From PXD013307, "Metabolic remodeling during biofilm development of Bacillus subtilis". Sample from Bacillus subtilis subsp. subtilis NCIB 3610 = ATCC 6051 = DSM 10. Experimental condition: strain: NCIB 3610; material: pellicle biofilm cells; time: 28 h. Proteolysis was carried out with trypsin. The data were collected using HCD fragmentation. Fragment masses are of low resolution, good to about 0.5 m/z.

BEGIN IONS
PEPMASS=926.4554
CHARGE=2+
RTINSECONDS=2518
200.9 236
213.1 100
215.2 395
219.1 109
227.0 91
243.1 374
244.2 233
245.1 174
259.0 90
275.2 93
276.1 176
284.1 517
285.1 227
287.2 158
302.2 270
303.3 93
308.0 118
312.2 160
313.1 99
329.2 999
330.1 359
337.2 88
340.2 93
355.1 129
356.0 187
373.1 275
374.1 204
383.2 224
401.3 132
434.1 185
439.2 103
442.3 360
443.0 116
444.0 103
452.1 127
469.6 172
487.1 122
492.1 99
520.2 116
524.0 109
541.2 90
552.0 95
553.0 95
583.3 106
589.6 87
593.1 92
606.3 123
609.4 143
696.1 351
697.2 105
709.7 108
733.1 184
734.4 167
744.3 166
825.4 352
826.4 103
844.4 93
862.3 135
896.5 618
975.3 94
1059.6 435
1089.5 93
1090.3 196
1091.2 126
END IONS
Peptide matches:
* AETVFSQNNGASGFLPGR [99%]
Modified residues: none
Elemental formula: C80H122N24O27
Calculated monoisotopic mass: 1850.8911 Da
Bond coverage: 8 of 17
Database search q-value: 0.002
From protein: Uncharacterized protein YxaL (yxaL, P42111)
Species: Bacillus subtilis
Neutral mass: 1850.896 Da
Specificity: one end was not made by the enzyme
Order not shown by the fragments: A1-E2, F5-S6, N9-F14, P16-R18
What each peak is:
* 329.2 = y3
* 442.3 = y4
* 975.3 = y10
* 1089.5 = y11
* 609.4 = y12++
* 200.9 = b2
* 302.2 = b3
* 401.3 = b4
* 312.2 = y3-NH3
* 844.4 = y9-NH3
* 284.1 = b3-H2O
* 383.2 = b4-H2O
* 373.1 = a4
* 520.2 = a5